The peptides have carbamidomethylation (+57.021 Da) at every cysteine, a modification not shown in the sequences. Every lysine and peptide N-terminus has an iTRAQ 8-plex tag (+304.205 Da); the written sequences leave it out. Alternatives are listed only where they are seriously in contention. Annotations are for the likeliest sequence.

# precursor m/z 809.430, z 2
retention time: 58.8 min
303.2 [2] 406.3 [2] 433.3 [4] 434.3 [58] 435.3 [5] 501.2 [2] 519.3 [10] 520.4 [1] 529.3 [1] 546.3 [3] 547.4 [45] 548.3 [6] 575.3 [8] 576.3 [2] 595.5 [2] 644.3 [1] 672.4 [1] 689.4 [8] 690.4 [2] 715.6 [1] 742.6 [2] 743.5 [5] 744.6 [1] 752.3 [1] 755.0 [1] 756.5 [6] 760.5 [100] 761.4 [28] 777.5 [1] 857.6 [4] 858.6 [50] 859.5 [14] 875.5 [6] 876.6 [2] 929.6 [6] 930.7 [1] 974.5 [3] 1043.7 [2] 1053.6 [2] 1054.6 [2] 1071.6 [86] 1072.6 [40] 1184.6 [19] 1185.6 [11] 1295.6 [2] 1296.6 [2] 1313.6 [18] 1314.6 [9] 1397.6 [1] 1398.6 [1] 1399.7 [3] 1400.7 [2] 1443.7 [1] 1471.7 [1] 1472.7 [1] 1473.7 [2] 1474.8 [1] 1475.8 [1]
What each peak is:
689.4 → y5
760.5 → y6
875.5 → y7
974.5 → y8
1071.6 → y9
1184.6 → y10
434.3 → b1
547.4 → b2
743.5 → b4
858.6 → b5
929.6 → b6
575.3 → y4-NH3
857.6 → y7-H2O
1054.6 → y9-NH3
406.3 → a1
519.3 → a2
435.3 → b1 iso1
548.3 → b2 iso1
576.3 → y4-NH3 iso1
690.4 → y5 iso1
744.6 → b4 iso1
761.4 → y6 iso1
859.5 → b5 iso1
876.6 → y7 iso1
930.7 → b6 iso1
1072.6 → y9 iso1
1185.6 → y10 iso1
Interpretation: EIPVDAPW(diox)QAR (0.70) / other (0.30)

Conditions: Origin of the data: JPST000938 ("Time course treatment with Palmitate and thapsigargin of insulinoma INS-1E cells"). Sample: Rattus rattus. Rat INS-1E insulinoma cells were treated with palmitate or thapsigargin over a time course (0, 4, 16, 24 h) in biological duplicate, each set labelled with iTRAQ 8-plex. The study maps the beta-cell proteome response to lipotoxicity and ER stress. Conditions of this sample: material: INS-1E insulinoma cells; strain: INS-1E. Proteins were subjected to digestion with trypsin. Instrument used: LTQ Orbitrap Velos. Fragmentation used: CID. The fragment scans are low resolution (about ±0.5 m/z).